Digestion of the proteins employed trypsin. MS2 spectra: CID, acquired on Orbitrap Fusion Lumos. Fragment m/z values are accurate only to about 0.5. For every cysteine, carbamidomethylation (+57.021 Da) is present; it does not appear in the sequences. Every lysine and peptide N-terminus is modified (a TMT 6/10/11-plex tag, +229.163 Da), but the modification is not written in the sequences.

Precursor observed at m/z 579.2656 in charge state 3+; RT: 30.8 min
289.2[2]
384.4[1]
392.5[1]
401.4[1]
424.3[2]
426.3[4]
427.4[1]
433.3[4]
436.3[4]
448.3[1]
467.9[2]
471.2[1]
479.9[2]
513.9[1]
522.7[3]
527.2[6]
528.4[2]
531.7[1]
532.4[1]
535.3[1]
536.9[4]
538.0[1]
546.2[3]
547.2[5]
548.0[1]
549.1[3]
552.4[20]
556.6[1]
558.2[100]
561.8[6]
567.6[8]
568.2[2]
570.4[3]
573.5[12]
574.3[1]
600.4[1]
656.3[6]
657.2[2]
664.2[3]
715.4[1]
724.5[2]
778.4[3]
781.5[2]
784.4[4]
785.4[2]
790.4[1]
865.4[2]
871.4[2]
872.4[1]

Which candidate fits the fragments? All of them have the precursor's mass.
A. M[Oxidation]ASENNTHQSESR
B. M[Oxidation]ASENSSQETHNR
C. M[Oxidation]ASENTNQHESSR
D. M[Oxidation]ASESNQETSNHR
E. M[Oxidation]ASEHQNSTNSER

Answer: B

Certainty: 99%
Interpreted peaks: 573.5 is parent-H2O^3 | 527.2 is y4 | 656.3 is y5 | 433.3 is b6^2 | 784.4 is y6 | 436.3 is y7^2 | 426.3 is y3 | 536.9 is y9^2 | 778.4 is b5 | 664.2 is b4 | 289.2 is y2 | 781.5 is b12^2 | 865.4 is b6 | 724.5 is b11^2 | 871.4 is y7 | 657.2 is y5+i | 528.4 is y4+i | 785.4 is y6+i | 872.4 is y7+i | 427.4 is y3+i